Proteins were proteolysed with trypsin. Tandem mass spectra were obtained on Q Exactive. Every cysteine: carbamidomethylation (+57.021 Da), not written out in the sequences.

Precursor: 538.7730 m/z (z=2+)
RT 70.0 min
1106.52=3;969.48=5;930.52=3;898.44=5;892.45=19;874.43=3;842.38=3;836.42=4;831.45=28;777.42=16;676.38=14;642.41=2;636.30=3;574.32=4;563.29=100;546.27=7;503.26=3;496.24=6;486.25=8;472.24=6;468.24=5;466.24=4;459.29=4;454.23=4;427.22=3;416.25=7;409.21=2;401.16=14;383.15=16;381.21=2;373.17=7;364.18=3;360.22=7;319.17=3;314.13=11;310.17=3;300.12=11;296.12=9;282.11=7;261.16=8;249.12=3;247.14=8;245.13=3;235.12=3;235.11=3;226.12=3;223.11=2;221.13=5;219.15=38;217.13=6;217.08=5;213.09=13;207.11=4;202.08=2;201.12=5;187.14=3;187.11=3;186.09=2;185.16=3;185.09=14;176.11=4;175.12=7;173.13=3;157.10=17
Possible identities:
- SPDTLPFSGR [very strong, 99%]
Share of listed intensity explained: 62% | Bond coverage: 6 of 9 | Order not shown by the fragments: S1-P2, P6-F7, S8-G9
Assigned peaks: 563.29 is y5, 892.45 is y8, 157.10 is a2, 383.15 is b4-H2O, 777.42 is y7, 676.38 is y6, 401.16 is b4, 185.09 is b2, 213.09 is PD internal, 300.12 is b3, 314.13 is PDT internal, 296.12 is PDT-H2O internal, 486.25 is y9-H2O++, 282.11 is b3-H2O, 546.27 is y5-NH3, 175.12 is y1, 373.17 is a4, 217.13 is PF-CO internal, 496.24 is b5-H2O, 217.08 is DT internal, 207.11 is FS-CO internal, 319.17 is y3, 874.43 is y8-H2O, 427.22 is PDTL internal, 235.11 is FS internal, 245.13 is PF internal